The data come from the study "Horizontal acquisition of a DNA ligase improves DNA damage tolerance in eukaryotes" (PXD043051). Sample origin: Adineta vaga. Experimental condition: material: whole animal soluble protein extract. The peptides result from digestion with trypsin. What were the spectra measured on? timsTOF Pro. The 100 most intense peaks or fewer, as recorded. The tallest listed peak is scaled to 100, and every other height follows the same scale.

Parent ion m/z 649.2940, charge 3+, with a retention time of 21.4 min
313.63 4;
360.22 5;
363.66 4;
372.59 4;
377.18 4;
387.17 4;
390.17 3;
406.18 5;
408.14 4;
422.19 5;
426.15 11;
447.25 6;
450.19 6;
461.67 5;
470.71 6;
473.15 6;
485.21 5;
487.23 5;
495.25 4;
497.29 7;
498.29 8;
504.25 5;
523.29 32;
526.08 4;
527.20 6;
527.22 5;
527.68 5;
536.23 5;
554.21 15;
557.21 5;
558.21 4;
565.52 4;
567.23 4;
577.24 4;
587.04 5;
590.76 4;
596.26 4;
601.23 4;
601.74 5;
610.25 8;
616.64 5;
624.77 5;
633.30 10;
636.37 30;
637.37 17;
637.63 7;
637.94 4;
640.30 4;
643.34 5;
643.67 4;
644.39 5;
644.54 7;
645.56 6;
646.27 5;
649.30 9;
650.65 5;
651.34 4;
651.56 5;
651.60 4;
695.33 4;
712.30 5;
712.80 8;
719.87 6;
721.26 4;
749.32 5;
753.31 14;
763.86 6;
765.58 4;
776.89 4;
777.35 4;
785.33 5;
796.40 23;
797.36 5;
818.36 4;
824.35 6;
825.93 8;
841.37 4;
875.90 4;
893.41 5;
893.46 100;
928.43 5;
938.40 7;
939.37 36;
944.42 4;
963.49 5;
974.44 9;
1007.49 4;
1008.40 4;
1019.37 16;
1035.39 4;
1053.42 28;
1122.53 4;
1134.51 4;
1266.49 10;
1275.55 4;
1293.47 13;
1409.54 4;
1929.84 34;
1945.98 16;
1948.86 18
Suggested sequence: C(+57.02)QHQQAADNPC(+57.02)IYVNK (confidence 0.99)
Elemental formula: C80H124N26O27S2
Calculated mass: 1944.8571 Da
Share of listed intensity explained: 47%
Bond coverage: 11 of 15
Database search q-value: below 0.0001
Measured neutral mass: 1944.860 Da
Peak labels: 360.22 [y3], 523.29 [y4], 636.37 [y5], 796.40 [y6], 893.46 [y7], 1007.49 [y8], 504.25 [y8(2+)], 1122.53 [y9], 893.41 [y15(2+)], 426.15 [b3], 554.21 [b4], 753.31 [b6], 824.35 [b7], 939.37 [b8], 1053.42 [b9], 712.30 [b12(2+)], 408.14 [b3-H2O], 461.67 [b8-NH3(2+)], 1035.39 [b9-H2O], 567.23 [b10-NH3(2+)], 1293.47 [b11-NH3], 377.18 [internal-YVN], 633.30 [internal-PC(+57.02)IYV], 637.37 [y5 13C], 712.80 [b12(2+) 13C]